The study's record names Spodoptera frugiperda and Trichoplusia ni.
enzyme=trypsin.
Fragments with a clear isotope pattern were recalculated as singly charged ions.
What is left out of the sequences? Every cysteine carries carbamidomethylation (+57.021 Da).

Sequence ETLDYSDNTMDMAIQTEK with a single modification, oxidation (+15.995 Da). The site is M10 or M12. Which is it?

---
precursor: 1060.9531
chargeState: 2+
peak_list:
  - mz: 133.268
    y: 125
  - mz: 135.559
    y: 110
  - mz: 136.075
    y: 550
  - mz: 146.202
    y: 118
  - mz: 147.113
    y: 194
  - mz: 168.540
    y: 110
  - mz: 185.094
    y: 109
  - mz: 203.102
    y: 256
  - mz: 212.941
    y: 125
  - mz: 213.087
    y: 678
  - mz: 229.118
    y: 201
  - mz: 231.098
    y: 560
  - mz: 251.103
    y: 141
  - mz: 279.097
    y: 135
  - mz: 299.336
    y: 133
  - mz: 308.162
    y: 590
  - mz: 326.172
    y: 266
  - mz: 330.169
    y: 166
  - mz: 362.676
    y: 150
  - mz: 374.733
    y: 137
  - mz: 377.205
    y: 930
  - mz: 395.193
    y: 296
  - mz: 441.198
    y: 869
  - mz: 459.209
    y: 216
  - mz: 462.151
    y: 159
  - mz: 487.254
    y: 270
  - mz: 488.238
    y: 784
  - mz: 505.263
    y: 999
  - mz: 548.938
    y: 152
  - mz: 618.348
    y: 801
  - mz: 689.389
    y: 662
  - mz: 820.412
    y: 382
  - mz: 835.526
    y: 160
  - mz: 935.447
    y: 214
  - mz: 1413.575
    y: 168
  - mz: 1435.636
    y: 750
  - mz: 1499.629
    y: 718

The signal assigned to y7 at 820.412 and y8 at 935.447 is compatible with M10 and not with M12. The modification sits at M10, so the peptide is ETLDYSDNTM[+15.9949]DMAIQTEK.

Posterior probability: 0.99
Identified fragments: 505.26 is y4 | 377.21 is y3 | 441.20 is b4-H2O | 618.35 is y5 | 488.24 is y4-NH3 | 1435.64 is y13-CH4SO | 1499.63 is y13 | 213.09 is b2-H2O | 689.39 is y6 | 231.10 is b2 | 136.08 is Y immonium | 820.41 is y7 | 487.25 is y4-H2O | 326.17 is b3-H2O | 203.10 is a2 | 459.21 is b4 | 935.45 is y8 | 229.12 is int LD | 147.11 is y1 | 330.17 is int TLD | 251.10 is int YS | 279.10 is int DY